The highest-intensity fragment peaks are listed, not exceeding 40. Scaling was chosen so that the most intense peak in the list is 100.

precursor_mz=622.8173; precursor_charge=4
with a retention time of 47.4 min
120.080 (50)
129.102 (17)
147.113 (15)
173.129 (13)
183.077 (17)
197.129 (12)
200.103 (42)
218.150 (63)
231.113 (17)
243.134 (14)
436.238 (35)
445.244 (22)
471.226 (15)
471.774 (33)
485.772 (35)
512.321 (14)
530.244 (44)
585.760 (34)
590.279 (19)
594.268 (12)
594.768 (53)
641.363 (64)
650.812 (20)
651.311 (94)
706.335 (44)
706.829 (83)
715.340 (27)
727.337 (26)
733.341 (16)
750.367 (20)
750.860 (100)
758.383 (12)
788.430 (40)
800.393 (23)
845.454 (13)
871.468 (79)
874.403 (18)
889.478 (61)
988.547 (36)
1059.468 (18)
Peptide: IRELEFTVAQLEGQFHQEN[+0.9840]AK
Est. probability: 0.75
Lower-ranked matches: IRELEFTVAQLEGQFHQ[+0.9840]ENAK (prob. 0.20)
From protein: KN motif and ankyrin repeat domain-containing protein 4 (KANK4, Q5T7N3); Species: Homo sapiens
Fragment annotation (top candidate): 120.080 is Imm-F; 129.102 is y1-H2O; 147.113 is y1; 200.103 is internal-AQ; 218.150 is y2; 243.134 is internal-EL; 436.238 is b7-H2O 2+; 445.244 is b7 2+; 485.772 is b8-H2O 2+; 512.321 is b4; 530.244 is y9 2+; 585.760 is y10-H2O 2+; 590.279 is y5; 594.768 is y10 2+; 641.363 is b5; 651.311 is y11 2+; 706.335 is y12-H2O 2+; 706.829 is y12-NH3 2+; 715.340 is y12 2+; 727.337 is y6; 750.860 is y13 2+; 788.430 is b6; 800.393 is y14 2+; 871.468 is b7-H2O; 874.403 is y7; 889.478 is b7; 988.547 is b8

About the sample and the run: The sample was prepared from Homo sapiens. Proteolysis was carried out with trypsin. The spectra were recorded with HCD fragmentation.